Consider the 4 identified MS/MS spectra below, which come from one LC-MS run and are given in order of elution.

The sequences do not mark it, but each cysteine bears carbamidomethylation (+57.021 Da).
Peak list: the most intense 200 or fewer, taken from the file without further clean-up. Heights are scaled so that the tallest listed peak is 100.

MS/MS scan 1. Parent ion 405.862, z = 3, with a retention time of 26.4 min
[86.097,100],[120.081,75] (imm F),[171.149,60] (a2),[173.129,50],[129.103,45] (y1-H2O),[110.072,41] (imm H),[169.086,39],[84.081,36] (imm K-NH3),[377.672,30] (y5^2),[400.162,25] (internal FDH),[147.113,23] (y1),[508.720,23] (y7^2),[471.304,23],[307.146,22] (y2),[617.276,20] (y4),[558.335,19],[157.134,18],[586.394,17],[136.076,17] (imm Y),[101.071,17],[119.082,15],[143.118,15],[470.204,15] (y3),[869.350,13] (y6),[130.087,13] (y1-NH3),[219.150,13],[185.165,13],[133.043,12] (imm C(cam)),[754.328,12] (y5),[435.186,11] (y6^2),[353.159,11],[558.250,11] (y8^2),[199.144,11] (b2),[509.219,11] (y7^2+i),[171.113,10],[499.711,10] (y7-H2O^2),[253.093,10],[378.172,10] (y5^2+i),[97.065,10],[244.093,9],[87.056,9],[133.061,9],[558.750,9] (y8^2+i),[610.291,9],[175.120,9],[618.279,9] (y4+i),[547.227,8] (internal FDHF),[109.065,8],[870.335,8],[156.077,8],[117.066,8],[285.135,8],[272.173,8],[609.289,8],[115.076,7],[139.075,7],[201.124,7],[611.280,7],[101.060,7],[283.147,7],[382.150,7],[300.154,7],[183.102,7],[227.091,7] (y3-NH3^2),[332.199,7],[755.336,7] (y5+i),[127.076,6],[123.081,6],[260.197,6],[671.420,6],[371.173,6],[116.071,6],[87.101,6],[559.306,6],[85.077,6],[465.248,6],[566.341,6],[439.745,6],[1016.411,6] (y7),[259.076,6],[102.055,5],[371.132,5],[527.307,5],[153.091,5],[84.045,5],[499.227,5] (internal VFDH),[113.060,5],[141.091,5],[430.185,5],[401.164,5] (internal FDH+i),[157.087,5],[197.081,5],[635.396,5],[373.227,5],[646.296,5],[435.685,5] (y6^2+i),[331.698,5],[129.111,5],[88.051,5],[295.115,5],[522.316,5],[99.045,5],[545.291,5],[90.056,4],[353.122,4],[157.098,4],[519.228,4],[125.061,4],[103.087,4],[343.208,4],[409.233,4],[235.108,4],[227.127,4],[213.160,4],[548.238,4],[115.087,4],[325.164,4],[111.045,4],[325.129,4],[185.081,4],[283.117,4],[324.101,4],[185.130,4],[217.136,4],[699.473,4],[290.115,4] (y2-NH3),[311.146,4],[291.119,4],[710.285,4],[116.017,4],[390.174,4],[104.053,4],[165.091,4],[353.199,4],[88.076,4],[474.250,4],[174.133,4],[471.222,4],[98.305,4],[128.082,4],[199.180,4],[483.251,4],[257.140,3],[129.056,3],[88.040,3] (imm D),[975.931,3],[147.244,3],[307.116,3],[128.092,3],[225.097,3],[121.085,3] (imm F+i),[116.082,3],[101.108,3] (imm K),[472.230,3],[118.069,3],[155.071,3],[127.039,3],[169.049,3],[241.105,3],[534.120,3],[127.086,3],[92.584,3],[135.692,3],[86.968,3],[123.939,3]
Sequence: VVFDHFYCK picked at isotope +1
Confidence: 0.99
Mods: only the fixed ones
Theoretical neutral mass: 1213.5590 Da
Species: Anaerostipes caccae
Observed mass: 1214.564 Da (M+1 peak)

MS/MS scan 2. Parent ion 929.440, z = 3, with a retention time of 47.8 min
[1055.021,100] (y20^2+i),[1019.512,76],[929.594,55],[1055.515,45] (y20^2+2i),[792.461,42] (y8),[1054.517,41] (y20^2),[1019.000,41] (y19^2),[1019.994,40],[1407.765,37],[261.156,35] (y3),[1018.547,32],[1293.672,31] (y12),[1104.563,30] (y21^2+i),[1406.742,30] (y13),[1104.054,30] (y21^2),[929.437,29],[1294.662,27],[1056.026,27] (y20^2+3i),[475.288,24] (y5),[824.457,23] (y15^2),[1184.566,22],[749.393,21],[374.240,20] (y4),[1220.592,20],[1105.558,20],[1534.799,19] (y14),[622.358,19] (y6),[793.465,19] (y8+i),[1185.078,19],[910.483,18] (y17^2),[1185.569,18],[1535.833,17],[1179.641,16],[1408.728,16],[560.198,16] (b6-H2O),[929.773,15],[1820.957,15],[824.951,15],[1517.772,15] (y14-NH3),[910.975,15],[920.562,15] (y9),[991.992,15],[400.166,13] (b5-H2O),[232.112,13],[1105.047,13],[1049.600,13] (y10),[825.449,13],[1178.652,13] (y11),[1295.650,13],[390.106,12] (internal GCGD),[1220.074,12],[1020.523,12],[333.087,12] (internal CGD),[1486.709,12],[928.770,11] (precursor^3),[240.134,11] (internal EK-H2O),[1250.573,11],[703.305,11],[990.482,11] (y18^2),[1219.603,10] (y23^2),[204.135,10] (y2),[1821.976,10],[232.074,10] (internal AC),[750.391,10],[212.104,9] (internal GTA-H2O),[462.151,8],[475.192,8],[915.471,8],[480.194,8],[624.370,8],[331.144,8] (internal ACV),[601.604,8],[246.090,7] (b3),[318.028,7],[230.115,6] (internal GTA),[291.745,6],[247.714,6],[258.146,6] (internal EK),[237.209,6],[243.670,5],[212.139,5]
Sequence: GMGTACVAGCGDIQLDEEKGLFTLGGK picked at isotope +2
Confidence: 0.99
Mods: only the fixed ones
Theoretical neutral mass: 2783.2928 Da
Species: Anaerostipes caccae
Observed mass: 2785.298 Da (M+2 peak)

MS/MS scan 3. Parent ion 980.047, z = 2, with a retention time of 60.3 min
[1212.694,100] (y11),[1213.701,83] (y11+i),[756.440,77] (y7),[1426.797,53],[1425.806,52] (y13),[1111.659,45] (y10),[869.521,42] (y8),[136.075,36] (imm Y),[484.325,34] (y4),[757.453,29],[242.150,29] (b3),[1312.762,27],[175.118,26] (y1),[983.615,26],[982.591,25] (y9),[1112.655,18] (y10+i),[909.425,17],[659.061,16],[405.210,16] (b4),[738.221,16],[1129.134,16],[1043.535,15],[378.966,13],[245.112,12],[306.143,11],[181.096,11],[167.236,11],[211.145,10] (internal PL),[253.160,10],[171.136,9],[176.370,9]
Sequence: AGIYQNVTELIGNTPLVR picked at isotope +1
Confidence: 0.98
Mods: none
Theoretical neutral mass: 1957.0633 Da
Species: Anaerostipes caccae
Observed mass: 1958.079 Da (M+1 peak)

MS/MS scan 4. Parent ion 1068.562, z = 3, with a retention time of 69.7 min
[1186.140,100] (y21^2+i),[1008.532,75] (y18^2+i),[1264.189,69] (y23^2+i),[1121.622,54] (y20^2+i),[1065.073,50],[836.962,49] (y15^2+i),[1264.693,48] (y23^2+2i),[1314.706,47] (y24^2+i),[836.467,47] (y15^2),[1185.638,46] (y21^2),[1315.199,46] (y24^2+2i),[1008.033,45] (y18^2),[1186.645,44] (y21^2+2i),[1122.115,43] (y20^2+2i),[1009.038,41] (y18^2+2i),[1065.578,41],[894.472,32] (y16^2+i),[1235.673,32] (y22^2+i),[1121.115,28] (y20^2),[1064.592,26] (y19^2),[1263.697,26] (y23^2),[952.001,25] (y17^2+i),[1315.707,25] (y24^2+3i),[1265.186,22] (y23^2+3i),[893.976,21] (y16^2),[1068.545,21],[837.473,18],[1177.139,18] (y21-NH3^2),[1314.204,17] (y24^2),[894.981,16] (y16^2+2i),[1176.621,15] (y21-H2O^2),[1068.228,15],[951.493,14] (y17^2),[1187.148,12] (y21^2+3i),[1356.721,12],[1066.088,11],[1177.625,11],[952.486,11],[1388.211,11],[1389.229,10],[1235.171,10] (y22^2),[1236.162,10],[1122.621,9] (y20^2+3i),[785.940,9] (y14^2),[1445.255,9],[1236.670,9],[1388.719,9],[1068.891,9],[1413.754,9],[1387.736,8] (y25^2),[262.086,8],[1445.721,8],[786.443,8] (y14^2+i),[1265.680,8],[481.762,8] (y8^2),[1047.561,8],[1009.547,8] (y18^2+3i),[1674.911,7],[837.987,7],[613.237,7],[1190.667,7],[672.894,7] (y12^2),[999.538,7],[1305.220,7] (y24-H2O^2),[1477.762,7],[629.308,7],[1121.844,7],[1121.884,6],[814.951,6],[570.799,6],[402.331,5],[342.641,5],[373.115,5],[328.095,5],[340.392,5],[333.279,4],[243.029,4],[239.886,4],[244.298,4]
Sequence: ALENM[+15.9949]TGVELIIDDTPEAVVLSSFNPVRR picked at isotope +2
Confidence: 0.95
Mods: oxidation on M5
Theoretical neutral mass: 3200.6387 Da
Species: Anaerostipes caccae
Observed mass: 3202.664 Da (M+2 peak)

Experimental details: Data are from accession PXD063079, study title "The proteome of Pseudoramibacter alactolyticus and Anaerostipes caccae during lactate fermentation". Organisms in this study: Anaerostipes caccae and Pseudoramibacter alactolyticus. The sample: material: cells; time: mid-exponential phase. The peptides come from proteins digested with trypsin. Mass spectrometer Q Exactive, fragmentation HCD.